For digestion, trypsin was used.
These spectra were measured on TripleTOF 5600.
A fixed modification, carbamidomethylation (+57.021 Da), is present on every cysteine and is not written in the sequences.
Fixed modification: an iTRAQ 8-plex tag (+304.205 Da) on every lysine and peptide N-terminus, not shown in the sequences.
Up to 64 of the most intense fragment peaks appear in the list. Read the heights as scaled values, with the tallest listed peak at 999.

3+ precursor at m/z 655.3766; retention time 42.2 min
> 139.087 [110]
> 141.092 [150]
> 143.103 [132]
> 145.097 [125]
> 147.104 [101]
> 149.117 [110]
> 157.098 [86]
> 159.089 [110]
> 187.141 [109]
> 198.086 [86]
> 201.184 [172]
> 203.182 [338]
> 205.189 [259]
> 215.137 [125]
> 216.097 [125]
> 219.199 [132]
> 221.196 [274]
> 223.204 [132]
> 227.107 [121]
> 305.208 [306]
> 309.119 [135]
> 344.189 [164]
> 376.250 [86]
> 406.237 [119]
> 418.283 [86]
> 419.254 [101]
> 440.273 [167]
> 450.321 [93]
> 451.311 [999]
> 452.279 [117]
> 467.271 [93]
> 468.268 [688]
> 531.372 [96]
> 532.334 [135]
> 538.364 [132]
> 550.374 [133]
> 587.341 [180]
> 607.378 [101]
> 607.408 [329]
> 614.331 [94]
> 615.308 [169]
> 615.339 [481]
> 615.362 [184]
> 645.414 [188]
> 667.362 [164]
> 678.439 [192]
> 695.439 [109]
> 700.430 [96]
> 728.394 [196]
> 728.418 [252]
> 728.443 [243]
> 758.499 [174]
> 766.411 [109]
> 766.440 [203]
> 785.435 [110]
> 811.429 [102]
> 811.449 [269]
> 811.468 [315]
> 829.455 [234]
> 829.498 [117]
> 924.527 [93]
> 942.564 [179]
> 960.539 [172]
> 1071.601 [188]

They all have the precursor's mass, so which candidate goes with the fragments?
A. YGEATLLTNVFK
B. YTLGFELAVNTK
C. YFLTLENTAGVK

The answer is C.

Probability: 0.99
Assignments: 305.208 (whole tag) | 440.273 (a1) | 451.311 (y1) | 468.268 (b1) | 550.374 (y2) | 587.341 (a2) | 607.408 (y3) | 615.339 (b2) | 678.439 (y4) | 700.430 (a3) | 728.418 (b3) | 811.468 (b4-H2O) | 829.455 (b4) | 924.527 (b5-H2O) | 942.564 (b5) | 1071.601 (b6)